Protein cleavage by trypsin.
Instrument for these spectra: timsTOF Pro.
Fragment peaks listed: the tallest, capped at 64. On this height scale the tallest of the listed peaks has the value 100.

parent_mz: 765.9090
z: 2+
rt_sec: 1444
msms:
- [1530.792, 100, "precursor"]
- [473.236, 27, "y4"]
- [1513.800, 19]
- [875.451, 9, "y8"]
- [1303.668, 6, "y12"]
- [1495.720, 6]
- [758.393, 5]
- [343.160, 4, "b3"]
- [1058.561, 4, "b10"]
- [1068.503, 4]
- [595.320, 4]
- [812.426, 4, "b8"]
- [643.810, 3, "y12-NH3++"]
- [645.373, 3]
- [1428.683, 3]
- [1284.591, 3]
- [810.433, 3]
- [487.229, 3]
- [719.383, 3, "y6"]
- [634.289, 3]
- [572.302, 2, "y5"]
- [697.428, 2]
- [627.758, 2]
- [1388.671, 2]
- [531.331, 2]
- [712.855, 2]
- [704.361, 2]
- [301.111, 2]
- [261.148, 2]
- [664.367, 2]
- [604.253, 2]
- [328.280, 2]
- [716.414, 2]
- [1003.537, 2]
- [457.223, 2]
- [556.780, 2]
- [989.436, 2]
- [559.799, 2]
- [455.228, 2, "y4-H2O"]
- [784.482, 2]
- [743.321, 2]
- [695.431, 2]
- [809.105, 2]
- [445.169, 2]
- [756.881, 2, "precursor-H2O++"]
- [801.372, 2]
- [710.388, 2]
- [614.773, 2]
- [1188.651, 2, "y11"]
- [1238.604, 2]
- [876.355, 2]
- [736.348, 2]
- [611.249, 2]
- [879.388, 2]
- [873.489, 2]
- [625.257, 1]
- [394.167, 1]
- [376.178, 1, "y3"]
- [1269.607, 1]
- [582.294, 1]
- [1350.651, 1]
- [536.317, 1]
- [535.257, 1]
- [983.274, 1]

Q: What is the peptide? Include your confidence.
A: NIDANKGVFVPDNK
Estimated confidence: 90%
Not ruled out: none close

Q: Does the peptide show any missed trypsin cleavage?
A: Yes, 1; the enzyme did not cut after K6.

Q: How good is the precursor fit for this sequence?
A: Calculated m/z: 765.8992; error: +12.8 ppm.

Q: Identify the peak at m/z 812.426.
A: The m/z 812.426 peak is b8, meaning the first 8 residues (NIDANKGV), charge 1+.